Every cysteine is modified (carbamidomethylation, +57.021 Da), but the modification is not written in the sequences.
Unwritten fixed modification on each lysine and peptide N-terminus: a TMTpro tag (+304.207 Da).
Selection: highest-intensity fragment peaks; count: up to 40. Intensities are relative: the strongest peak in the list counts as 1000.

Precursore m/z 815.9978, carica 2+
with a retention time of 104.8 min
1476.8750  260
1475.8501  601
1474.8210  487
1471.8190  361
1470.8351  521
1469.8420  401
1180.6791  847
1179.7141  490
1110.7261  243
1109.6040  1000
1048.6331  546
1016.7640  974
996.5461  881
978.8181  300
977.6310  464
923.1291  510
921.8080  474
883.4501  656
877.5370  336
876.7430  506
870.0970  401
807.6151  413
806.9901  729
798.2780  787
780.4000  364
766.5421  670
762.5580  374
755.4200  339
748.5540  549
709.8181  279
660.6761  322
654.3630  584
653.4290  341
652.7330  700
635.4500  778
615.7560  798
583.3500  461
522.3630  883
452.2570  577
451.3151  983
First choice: FMATQLLAK
Conf.: 99%
Modified residues: only the fixed ones; Formula: C63[13C]14H129N13[15N]4O18S; Theoretical neutral mass: 1629.9773 Da; Precursor error: +2.3 ppm; Matched intensity: 44%; Protein: F-actin monooxygenase (Mical3, A0A8I6A4K7); Protein's organism: Rattus norvegicus
Matched peaks:
451.3151	y1
522.3630	y2
635.4500	y3
654.3630	b3
748.5540	y4
755.4200	b4
806.9901	prec-H2O++
883.4501	b5
977.6310	y6
996.5461	b6
1048.6331	y7
1109.6040	b7
1179.7141	y8
1180.6791	b8

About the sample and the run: Material from Rattus norvegicus was analysed. Recorded for this sample: strain: Sprague Dawley; material: supraoptic nucleus (neuronal cell bodies); group: treatments mixed within TMT plex: control and 48 h water deprivation; fraction: 13. Proteolysis was carried out with trypsin. Run on Orbitrap Fusion Lumos, fragmented with CID.